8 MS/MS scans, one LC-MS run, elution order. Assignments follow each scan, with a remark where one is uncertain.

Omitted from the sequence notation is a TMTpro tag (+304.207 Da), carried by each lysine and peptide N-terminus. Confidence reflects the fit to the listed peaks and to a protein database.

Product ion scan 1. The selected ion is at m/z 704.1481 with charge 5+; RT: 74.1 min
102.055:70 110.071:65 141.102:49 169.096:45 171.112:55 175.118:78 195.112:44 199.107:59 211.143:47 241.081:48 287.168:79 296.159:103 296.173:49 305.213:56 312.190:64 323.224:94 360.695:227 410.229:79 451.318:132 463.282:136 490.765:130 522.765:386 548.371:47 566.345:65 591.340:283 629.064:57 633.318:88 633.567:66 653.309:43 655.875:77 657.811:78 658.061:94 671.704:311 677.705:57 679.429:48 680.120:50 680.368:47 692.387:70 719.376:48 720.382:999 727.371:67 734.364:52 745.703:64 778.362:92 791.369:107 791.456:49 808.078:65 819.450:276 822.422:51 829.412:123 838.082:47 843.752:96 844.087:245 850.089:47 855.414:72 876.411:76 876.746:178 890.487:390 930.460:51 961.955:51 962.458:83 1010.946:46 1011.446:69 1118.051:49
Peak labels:
y1+ +R	175.118
y7+	791.369
y9++ +PR	522.765
y18++	1010.946
y24+++	876.411
b2+ +GT	463.282
b3+ +Q	591.340
b4+ +E	720.382
b5+ +V	819.450
b6+ +A	890.487
y7-CH4SO+	727.371
y9-CH4SO++	490.765
y18-H3PO4++	961.955
a4+	692.387
a5+	791.456
internal AP-CO	141.102
internal AP	169.096
internal VA	171.112
internal PP	195.112
internal PT	199.107
internal PL	211.143
internal PPT	296.159
internal TPL	312.190
imm(E)	102.055
imm(H)	110.071
tag ion	305.213
y24+++ isotope	876.746
y18-H3PO4++ isotope	962.458
y18++ isotope	1011.446
Proposed peptide: GTQEVAPPTPLTPTSHTANTS[+79.9663]PRPVSGM[+15.9949]ER
Probability correct: 70%
Alternative assignments: GTQEVAPPTPLTPTS[+79.9663]HTANTSPRPVSGM[+15.9949]ER 5%
Observed mass: 3515.704 Da

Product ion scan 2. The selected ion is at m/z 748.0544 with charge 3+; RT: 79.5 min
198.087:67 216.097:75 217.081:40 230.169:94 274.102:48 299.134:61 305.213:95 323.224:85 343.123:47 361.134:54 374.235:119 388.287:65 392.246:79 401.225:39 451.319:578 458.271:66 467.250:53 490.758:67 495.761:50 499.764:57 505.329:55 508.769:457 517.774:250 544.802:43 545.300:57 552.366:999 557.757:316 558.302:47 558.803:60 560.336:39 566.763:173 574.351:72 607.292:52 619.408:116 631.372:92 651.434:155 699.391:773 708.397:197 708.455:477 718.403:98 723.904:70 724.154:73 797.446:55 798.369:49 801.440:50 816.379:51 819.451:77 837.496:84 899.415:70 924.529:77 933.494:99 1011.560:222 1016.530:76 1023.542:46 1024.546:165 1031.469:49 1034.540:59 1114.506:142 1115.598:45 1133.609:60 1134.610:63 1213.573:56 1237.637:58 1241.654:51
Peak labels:
y1+ +K	451.319
y2+ +T	552.366
y3+ +V	651.434
y4+ +G	708.455
y5+ +E	837.496
y6+ +S	924.529
y7+ +S	1011.560
b1+ +S	392.246
b2+ +L	505.329
b5+ +S[+79.9663]GS	816.379
b7+ +TN	1031.469
b3-H3PO4+	574.351
b4-H3PO4+	631.372
b5-H3PO4+	718.403
b5-H2O+	798.369
b6-H3PO4+	819.451
b6-H2O+	899.415
b7-H3PO4+	933.494
b8-H3PO4+	1034.540
b8-H2O+	1114.506
b9-H3PO4+	1133.609
b9-H2O+	1213.573
internal TN-H2O	198.087
internal TN	216.097
internal SE	217.081
internal SEG	274.102
internal SSEG	361.134
tag ion	305.213
b9-H3PO4+ isotope	1134.610
Proposed peptide: SLS[+79.9663]GSTNTVSSEGVTK
Probability correct: 95%
Alternative assignments: none
Molecular formula: C78[13C]14H159N20[15N]4O37P | Precursor mass error: +1.2 ppm | Bonds covered: 11 of 15 | Observed mass: 2241.141 Da

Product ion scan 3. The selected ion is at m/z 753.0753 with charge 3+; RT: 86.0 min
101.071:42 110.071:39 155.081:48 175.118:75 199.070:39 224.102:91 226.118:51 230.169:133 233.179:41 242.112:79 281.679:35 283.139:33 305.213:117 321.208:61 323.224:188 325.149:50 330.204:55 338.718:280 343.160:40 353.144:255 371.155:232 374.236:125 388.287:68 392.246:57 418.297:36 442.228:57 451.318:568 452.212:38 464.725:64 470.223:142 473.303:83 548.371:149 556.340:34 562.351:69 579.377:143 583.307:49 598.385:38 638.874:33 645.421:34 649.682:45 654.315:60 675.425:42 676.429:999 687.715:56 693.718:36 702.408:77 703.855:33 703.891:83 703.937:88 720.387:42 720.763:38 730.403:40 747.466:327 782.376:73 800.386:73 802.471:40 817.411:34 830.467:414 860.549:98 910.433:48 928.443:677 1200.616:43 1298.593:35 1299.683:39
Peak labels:
y1+ +K	451.318
y2+ +Q	579.377
y3+ +P	676.429
y3++	338.718
y4+ +A	747.466
y4++	374.236
y5+ +I	860.549
b1+ +S	392.246
b4+ +VT[+79.9663]Q	800.386
b5+ +Q	928.443
b9+	1298.593
y2-NH3+	562.351
y2-NH3++	281.679
y3-NH3++	330.204
b2-H2O+	473.303
b3-H2O+	654.315
b4-H3PO4+	702.408
b4-H2O+	782.376
b5-H3PO4+	830.467
b5-H2O+	910.433
b9-H3PO4+	1200.616
b10-H3PO4+	1299.683
internal PG	155.081
internal PGS-H2O	224.102
internal QP	226.118
internal PGS	242.112
internal QPG	283.139
internal PGSE	371.155
internal PGSEV	470.223
internal PGSEVI	583.307
imm(Q)	101.071
tag ion	305.213
Proposed peptide: SVT[+79.9663]QQPGSEVIAPQK
Probability correct: 35%
Alternative assignments: S[+79.9663]VTQQPGSEVIAPQK 15%
Observed mass: 2256.204 Da

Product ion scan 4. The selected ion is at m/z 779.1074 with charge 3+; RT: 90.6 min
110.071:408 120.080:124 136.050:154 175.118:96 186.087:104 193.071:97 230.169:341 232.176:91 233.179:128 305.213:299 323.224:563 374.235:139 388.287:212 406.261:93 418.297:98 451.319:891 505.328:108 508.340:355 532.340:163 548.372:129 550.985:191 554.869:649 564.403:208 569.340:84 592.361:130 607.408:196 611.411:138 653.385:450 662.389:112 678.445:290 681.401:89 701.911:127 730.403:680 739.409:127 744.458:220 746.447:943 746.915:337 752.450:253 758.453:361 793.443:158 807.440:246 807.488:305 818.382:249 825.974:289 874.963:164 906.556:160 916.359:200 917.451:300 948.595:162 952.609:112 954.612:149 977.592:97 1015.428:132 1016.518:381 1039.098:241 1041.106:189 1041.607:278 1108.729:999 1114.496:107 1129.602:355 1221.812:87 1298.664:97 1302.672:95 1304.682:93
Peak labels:
y1+ +K	451.319
y4+ +PQK	1108.729
y4++	554.869
y5+ +I	1221.812
y5++	611.411
b5+	916.359
b6+ +V	1015.428
b7+ +V	1114.496
b5-H3PO4+	818.382
b6-H3PO4+	917.451
b7-H3PO4+	1016.518
b8-H3PO4+	1129.602
precursor-H3PO4+++	746.447
tag ion	305.213
Proposed peptide: S[+79.9663]GEEEVVIPQKK
Probability correct: 85%
Alternative assignments: none
Molecular formula: C82[13C]21H175N18[15N]6O33P | Precursor mass error: -0.6 ppm | Bonds covered: 5 of 11 | Observed mass: 2334.300 Da

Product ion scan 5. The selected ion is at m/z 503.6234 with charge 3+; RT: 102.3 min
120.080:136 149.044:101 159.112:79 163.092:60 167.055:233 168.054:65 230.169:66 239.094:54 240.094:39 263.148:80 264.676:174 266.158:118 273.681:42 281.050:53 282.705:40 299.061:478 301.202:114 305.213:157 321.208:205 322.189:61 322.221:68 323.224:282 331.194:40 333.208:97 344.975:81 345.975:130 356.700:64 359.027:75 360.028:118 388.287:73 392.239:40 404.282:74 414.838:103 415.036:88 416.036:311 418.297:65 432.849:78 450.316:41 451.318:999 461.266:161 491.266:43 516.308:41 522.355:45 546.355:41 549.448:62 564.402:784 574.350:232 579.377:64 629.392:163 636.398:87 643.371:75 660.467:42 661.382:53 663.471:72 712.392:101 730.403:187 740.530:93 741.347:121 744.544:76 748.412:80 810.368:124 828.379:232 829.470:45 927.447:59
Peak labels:
y1+ +K	451.318
y2+ +L	564.402
y2++	282.705
y3+ +V	663.471
b2-H3PO4+	461.266
b3-H3PO4+	574.350
b4-H3PO4+	661.382
b4-H2O+	741.347
b5-H3PO4+	748.412
b5-H2O+	828.379
b6-H2O+	927.447
tag ion	305.213
Proposed peptide: SS[+79.9663]ISSVLK
Probability correct: 90%
Alternative assignments: S[+79.9663]SISSVLK 10%
Molecular formula: C51[13C]14H116N11[15N]4O22P | Precursor mass error: -1.6 ppm | Bonds covered: 3 of 7 | Observed mass: 1507.848 Da

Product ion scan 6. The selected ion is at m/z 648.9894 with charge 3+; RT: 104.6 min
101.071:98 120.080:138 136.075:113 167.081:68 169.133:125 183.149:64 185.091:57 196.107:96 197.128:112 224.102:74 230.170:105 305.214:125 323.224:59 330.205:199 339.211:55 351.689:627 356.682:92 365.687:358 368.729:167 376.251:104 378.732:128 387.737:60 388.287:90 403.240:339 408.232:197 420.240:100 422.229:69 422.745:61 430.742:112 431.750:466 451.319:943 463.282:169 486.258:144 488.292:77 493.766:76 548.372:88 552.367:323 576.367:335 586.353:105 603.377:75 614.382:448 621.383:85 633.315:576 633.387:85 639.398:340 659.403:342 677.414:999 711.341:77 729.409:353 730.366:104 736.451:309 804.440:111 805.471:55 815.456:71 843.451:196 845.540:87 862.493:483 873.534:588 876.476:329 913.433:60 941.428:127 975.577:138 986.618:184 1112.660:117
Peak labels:
y1+ +K	451.319
y2+ +Y	614.382
y3+ +D	729.409
y4+ +F	876.476
b1+ +D	420.240
b6+	941.428
y5-H2O++	493.766
y9-NH3++	711.341
b4-H3PO4+	633.315
b5-H3PO4+	730.366
b6-H3PO4+	843.451
a6+	913.433
imm(Q)	101.071
imm(F)	120.080
imm(Y)	136.075
tag ion	305.214
Proposed peptide: DSGS[+79.9663]PLQFDYK
Probability correct: 90%
Alternative assignments: none
Molecular formula: C72[13C]14H132N15[15N]4O29P | Precursor mass error: -3.3 ppm | Bonds covered: 6 of 10 | Observed mass: 1943.946 Da

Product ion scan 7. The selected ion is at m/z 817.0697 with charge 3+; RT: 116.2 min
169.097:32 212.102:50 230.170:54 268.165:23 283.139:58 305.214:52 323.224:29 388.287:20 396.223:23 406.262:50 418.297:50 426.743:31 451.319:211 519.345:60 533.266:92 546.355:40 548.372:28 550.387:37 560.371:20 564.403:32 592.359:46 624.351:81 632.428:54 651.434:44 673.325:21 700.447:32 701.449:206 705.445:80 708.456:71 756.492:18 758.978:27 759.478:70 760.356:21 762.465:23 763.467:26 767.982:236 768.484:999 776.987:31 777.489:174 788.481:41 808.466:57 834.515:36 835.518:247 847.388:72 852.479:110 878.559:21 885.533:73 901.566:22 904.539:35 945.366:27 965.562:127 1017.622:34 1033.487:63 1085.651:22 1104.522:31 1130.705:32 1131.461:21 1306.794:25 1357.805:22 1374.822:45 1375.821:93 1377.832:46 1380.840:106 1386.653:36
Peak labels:
y5+	533.266
y9+	945.366
y11+ +SV	1131.461
b1+ +I	418.297
b3+ +SS	592.359
b4+ +L	705.445
b5+ +M[+15.9949]	852.479
b6+ +L	965.562
y7-H3PO4+	673.325
y8-H3PO4+	760.356
y9-H3PO4+	847.388
y11-H3PO4+	1033.487
y12-H3PO4+	1104.522
y15-H3PO4+	1386.653
b5-CH4SO+	788.481
b6-CH4SO+	901.566
tag ion	305.214
Proposed peptide: ISSLM[+15.9949]LPNAASVSSAS[+79.9663]PSSSR
Probability correct: 90%
Alternative assignments: ISSLM[+15.9949]LPNAASVSS[+79.9663]ASPSSSR 5%
Molecular formula: C92[13C]7H171N26[15N]2O39PS | Precursor mass error: -0.8 ppm | Bonds covered: 8 of 20 | Observed mass: 2448.187 Da

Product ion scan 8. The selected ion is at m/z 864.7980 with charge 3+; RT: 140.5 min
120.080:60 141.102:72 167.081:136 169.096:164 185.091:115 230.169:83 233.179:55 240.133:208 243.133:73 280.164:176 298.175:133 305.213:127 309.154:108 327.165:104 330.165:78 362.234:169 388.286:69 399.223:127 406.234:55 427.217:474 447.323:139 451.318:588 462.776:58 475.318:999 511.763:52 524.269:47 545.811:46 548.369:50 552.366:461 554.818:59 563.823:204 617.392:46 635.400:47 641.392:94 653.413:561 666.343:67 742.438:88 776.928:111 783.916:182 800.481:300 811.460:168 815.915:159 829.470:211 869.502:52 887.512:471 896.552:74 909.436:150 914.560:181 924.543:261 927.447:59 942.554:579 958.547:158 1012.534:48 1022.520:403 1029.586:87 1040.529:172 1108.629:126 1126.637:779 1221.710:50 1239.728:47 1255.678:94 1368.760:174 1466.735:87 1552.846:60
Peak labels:
y1+ +K	451.318
y2+ +T	552.366
y3+ +T	653.413
y4+ +F	800.481
y5+ +S	887.512
y6+ +A	958.547
y7+ +A	1029.586
y8+ +P	1126.637
y8++	563.823
y9+ +E	1255.678
y10+ +L	1368.760
y12+ +PS	1552.846
y12++	776.928
b1+ +G	362.234
b2+ +I	475.318
b6+	927.447
b7+ +I	1040.529
b11+	1466.735
y3-H2O+	635.400
y5-H2O+	869.502
y8-H2O+	1108.629
y8-H2O++	554.818
b4-H3PO4+	641.392
b5-H3PO4+	742.438
b6-H3PO4+	829.470
b6-H2O+	909.436
b7-H3PO4+	942.554
b7-H2O+	1022.520
b10-H3PO4+	1239.728
a2+	447.323
a7+	1012.534
internal PA-CO	141.102
internal PS-H2O	167.081
internal PA	169.096
internal PS	185.091
internal PAA	240.133
internal LE	243.133
internal SIP-H2O	280.164
internal SIP	298.175
internal PAAS	327.165
internal SLE	330.165
internal TSIP	399.223
internal PSLE	427.217
internal PSLEP	524.269
imm(F)	120.080
tag ion	305.213
Proposed peptide: GIPS[+79.9663]TSIPSLEPAASFTTK
Probability correct: 90%
Alternative assignments: GIPST[+79.9663]SIPSLEPAASFTTK 10%
Molecular formula: C101[13C]14H189N22[15N]4O38P | Precursor mass error: -0.9 ppm | Bonds covered: 14 of 18 | Observed mass: 2591.372 Da

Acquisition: Phosphoproteomics runs (pSer/pThr/pTyr) of TMT-labelled multiplexed samples, acquired in several TMT batches, each fractionated before LC-MS. TMT-labelled peptides enriched for phosphopeptides (pS/pT/pY), fractionated, analysed by LC-MS with a 180 min gradient. Enzymatic digestion was performed using trypsin. The technique used to fragment the peptides was HCD.